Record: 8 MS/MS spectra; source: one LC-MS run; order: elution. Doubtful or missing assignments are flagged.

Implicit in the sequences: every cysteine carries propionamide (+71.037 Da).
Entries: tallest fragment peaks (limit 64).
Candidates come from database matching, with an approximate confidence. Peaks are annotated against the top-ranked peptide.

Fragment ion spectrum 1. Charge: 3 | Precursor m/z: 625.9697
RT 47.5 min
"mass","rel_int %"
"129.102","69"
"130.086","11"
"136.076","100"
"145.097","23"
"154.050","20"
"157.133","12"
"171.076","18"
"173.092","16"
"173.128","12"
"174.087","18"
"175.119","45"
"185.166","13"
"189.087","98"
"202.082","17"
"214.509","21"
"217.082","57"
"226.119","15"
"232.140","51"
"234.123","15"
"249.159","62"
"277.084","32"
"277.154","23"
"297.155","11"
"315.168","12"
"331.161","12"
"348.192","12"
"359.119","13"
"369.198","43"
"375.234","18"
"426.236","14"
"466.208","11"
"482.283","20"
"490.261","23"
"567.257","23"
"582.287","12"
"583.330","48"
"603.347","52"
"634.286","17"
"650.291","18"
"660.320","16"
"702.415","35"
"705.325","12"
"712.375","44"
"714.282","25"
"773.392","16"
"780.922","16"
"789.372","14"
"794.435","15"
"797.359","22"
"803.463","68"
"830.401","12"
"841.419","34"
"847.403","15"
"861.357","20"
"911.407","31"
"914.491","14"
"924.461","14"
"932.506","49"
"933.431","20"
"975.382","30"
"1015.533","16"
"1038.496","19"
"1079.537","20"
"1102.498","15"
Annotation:
175.119 y(1) +R
232.140 y(2) +G
369.198 y(3) +H
482.283 y(4) +L
583.330 y(5) +T
712.375 y(6) +E
841.419 y(7) +E
1102.498 y(9) +NM[Oxidation]
217.082 b(2) +SE
660.320 b(6)
1038.496 y(9)-CH4SO
189.087 a(2)
331.161 internal-SDK
Putative peptide: SESDKLLNM[Oxidation]EETLHGR via the M+1 peak, 99%
Share of listed intensity explained: 30%
Backbone bonds with an ion: 10 of 15

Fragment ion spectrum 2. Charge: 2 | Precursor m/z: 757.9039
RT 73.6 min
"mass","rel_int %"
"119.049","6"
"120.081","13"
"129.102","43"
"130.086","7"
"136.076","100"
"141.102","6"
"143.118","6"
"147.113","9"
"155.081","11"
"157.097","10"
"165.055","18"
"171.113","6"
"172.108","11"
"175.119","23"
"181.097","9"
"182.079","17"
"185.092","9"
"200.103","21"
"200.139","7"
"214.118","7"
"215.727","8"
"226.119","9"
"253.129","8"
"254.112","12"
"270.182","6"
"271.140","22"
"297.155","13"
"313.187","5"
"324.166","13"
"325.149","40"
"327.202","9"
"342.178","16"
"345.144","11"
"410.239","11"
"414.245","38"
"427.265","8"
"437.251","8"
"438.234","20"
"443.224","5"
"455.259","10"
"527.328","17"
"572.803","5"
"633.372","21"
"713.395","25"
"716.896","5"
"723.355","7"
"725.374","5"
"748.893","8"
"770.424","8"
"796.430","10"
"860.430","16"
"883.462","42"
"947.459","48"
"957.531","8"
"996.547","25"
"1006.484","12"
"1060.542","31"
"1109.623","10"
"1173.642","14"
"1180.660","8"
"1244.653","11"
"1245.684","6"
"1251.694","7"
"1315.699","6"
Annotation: no ion series assigned
Putative peptide: unknown

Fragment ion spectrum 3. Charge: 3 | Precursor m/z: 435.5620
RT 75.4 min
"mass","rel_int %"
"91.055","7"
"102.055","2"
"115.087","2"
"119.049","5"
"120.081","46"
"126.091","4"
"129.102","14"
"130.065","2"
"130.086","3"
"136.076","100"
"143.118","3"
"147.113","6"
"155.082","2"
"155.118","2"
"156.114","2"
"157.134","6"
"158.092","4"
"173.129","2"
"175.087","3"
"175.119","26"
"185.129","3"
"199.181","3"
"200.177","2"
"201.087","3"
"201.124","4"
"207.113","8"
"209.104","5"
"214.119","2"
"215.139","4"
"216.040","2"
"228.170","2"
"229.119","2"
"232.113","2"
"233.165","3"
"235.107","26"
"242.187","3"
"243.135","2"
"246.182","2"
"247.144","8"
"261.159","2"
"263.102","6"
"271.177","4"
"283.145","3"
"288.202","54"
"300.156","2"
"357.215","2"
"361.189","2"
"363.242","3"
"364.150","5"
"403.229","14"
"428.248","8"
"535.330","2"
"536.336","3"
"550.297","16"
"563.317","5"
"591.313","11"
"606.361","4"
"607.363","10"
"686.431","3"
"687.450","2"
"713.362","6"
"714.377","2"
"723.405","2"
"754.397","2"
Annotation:
175.119 y(1) +R
288.202 y(2) +I
403.229 y(3) +D
550.297 y(4) +F
713.362 y(5) +Y
228.170 b(2) +KV
357.215 b(3) +E
428.248 b(4) +A
591.313 b(5) +Y
158.092 y(1)-NH3
271.177 y(2)-NH3
200.177 a(2)
563.317 a(5)
201.087 internal-EA
201.124 internal-VE-CO
207.113 internal-AY-CO
229.119 internal-VE
235.107 internal-AY
263.102 internal-FD
300.156 internal-VEA
364.150 internal-EAY
102.055 imm. E
120.081 imm. F
136.076 imm. Y
Putative peptide: KVEAYYFDIR via the M+1 peak, 99%
Share of listed intensity explained: 71%
Backbone bonds with an ion: 8 of 9

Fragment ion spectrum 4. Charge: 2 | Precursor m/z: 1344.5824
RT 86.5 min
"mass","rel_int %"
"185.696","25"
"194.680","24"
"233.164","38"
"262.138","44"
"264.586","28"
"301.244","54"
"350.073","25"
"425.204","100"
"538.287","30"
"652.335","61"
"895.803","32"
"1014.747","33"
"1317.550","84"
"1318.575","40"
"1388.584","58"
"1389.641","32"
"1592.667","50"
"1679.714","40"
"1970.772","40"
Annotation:
262.138 y(2) +DK
425.204 y(3) +Y
538.287 y(4) +I
652.335 y(5) +N
1388.584 y(12)
1592.667 y(14) +GF
1679.714 y(15) +S
233.164 a(2)
Putative peptide: LFN[Deamidated]QSGAGMTSGFSGADDQYNIYDK via the M+1 peak, 70% / LFNQ[Deamidated]SGAGMTSGFSGADDQYNIYDK via the M+1 peak, 20% / something else, 10%

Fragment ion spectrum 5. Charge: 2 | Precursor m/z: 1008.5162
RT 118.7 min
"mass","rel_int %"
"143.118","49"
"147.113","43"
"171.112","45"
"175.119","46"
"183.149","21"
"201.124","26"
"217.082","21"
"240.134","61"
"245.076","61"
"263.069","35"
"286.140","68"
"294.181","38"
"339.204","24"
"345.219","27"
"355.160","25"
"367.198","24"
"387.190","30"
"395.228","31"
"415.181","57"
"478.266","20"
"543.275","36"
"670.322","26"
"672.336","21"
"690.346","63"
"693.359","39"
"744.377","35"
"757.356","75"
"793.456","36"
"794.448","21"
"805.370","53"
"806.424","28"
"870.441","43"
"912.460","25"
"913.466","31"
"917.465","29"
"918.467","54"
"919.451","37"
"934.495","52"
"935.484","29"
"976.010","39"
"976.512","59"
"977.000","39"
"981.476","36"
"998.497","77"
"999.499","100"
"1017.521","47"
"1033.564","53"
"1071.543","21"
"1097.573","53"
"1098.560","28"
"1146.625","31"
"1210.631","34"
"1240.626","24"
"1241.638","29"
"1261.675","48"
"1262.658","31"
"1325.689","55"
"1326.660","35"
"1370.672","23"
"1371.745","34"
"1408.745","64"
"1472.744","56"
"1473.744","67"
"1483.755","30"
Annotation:
147.113 y(1) +K
294.181 y(2) +F
395.228 y(3) +T
670.322 y(5) +QM[Oxidation]
757.356 y(6) +S
870.441 y(7) +L
998.497 y(8) +Q
1097.573 y(9) +V
1325.689 y(11) +DL
1472.744 y(12) +F
171.112 b(2) +GI
286.140 b(3) +D
415.181 b(4) +E
543.275 b(5) +K
690.346 b(6) +F
805.370 b(7) +D
918.467 b(8) +L
1017.521 b(9) +V
1473.744 b(13)
478.266 y(4)-CH4SO
693.359 y(6)-CH4SO
934.495 y(8)-CH4SO
981.476 y(8)-NH3
1033.564 y(9)-CH4SO
1261.675 y(11)-CH4SO
1408.745 y(12)-CH4SO
672.336 b(6)-H2O
1241.638 b(11)-NH3
143.118 a(2)
387.190 a(4)
976.010 precursor-CH4SO²⁺
999.499 precursor-NH3²⁺
201.124 internal-LS
217.082 internal-DE-CO
245.076 internal-DE
976.512 precursor-CH4SO²⁺ iso1
Putative peptide: GIDEKFDLVQLSQM[Oxidation]TFK via the M+1 peak, 99%
Share of listed intensity explained: 67%
Backbone bonds with an ion: 15 of 16

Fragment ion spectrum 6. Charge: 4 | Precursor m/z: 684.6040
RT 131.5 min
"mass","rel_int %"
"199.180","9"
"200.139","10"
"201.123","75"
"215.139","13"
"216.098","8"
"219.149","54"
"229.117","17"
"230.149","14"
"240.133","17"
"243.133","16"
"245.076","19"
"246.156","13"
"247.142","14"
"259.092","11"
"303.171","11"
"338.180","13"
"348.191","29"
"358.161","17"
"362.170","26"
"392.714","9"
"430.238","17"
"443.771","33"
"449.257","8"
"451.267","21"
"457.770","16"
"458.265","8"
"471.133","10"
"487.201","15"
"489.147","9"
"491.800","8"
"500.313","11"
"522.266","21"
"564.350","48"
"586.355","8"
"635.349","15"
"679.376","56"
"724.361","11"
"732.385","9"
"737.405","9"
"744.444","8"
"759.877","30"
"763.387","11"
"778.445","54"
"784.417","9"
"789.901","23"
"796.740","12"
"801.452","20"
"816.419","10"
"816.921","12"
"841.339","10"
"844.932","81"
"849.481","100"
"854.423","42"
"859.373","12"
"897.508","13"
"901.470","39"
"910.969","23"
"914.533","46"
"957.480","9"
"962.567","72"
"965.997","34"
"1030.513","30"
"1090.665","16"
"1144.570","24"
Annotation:
784.417 y(7)
392.714 y(7)²⁺
789.901 y(13)²⁺
854.423 y(14)²⁺ +E
910.969 y(15)²⁺ +L
245.076 b(2) +ED
358.161 b(3) +L
487.201 b(4) +E
759.877 b(13)-NH3²⁺
901.470 b(15)-H2O²⁺
965.997 b(16)-H2O²⁺
Putative peptide: EDLELLQALEMHLRQEAPPLCGR via the M+3 peak, 70% / something else, 30%

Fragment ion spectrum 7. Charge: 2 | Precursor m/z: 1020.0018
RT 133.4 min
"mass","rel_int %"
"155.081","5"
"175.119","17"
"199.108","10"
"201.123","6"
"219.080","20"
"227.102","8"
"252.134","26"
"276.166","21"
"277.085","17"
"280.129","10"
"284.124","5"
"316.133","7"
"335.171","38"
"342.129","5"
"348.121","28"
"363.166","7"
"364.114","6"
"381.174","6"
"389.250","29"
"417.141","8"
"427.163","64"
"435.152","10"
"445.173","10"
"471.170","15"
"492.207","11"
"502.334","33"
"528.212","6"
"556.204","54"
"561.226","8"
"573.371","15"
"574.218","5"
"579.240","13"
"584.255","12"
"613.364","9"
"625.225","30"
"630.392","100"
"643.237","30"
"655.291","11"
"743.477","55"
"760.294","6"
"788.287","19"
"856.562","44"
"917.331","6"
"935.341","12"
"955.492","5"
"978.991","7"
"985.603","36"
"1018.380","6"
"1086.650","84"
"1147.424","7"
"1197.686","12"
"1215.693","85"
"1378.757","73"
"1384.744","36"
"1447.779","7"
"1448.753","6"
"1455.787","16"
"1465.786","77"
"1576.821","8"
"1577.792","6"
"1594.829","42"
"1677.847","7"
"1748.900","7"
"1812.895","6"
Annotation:
175.119 y(1) +R
276.166 y(2) +T
389.250 y(3) +L
502.334 y(4) +L
573.371 y(5) +A
630.392 y(6) +G
743.477 y(7) +L
856.562 y(8) +L
1086.650 y(10) +SE[Methyl]
1215.693 y(11) +E
1378.757 y(12) +Y
1465.786 y(13) +S
1594.829 y(14) +E
1812.895 y(16) +AM[Oxidation]
227.102 b(2) +EP
445.173 b(4) +AM[Oxidation]
574.218 b(5) +E
613.364 y(6)-NH3
1197.686 y(11)-H2O
1447.779 y(13)-H2O
1448.753 y(13)-NH3
1576.821 y(14)-H2O
1577.792 y(14)-NH3
1748.900 y(16)-CH4SO
280.129 b(3)-H2O
381.174 b(4)-CH4SO
427.163 b(4)-H2O
556.204 b(5)-H2O
643.237 b(6)-H2O
935.341 b(8)-H2O
199.108 a(2)
219.080 internal-AM[Oxidation]
277.085 internal-M[Oxidation]E
316.133 internal-PAM[Oxidation]
348.121 internal-AM[Oxidation]E
364.114 internal-M[Oxidation]ES
435.152 internal-AM[Oxidation]ES
Putative peptide: EPAM[Oxidation]ESYESE[Methyl]LLGALLTR, 55% / something else, 45%

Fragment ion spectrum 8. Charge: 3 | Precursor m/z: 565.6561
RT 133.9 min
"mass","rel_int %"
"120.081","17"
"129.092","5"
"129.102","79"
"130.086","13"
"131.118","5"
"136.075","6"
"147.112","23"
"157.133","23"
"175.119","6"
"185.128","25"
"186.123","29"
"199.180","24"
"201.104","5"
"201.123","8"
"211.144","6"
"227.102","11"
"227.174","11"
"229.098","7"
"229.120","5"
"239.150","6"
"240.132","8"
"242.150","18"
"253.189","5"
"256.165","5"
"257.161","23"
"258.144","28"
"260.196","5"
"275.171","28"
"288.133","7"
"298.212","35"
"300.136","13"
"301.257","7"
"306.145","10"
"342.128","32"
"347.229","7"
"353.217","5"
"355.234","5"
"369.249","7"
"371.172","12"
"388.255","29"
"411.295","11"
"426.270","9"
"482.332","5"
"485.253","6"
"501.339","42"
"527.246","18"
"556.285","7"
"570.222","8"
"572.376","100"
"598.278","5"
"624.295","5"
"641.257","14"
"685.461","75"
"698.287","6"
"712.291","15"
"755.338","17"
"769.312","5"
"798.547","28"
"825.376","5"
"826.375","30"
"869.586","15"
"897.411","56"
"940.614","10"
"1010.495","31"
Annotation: no ion series assigned
Putative peptide: none found

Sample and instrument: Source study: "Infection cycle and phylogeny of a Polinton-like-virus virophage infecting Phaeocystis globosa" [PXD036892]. Viral lysates: SDS lysis, SDS-PAGE and in-gel trypsin digestion, 60 min gradient. Cells: SDS lysis, bead beating and sonication, S-Trap in-solution trypsin digestion, 120 min gradient. Nano-LC-MS/MS on Q Exactive Plus or HF, positive mode, data-dependent HCD. Experimental condition: method: Q Exactive HF. Protein cleavage by trypsin. The method of fragmentation was HCD.